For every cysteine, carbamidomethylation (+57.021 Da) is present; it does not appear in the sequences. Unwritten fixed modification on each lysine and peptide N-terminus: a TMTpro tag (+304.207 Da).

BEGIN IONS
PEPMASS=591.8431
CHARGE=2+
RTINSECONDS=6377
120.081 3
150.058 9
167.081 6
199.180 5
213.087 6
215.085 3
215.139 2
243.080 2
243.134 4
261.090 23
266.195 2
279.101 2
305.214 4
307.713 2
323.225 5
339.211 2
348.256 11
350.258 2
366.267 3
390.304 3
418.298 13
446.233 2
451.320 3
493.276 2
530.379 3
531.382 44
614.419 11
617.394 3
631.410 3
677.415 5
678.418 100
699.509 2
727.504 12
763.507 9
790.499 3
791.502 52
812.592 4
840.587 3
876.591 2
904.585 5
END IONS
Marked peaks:
m/z 150.058: y1
m/z 215.139: internal IE-CO
m/z 243.134: internal IE
m/z 261.090: y2-H2O
m/z 279.101: y2
m/z 305.214: intact tag
m/z 390.304: a1
m/z 418.298: b1
m/z 531.382: b2
m/z 614.419: b3-CH4SO
m/z 678.418: b3
m/z 727.504: b4-CH4SO
m/z 763.507: a4
m/z 791.502: b4
m/z 840.587: b5-CH4SO
m/z 876.591: a5
m/z 904.585: b5
First choice: LLM(ox)LIEM, probability 0.99
Modified residues: oxidation on M3; Precursor error: -0.7 ppm; Intensity explained: 79%; Bonds covered: 6 of 6; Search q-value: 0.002; Source protein: Vesicle-fusing ATPase (Nsf, Q9QUL6); Residues: 710-716; Species: Rattus norvegicus; Peptide ends: one end was not made by the enzyme; Residues the ladder does not order: none

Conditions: Origin (species): Rattus norvegicus. Conditions of this sample: material: hippocampus; time: aged (70 weeks old at start); tmt mix: ethanol gavage and water gavage rats; fraction: 14. The proteins were cleaved with trypsin. The peptides were measured on Q Exactive HF.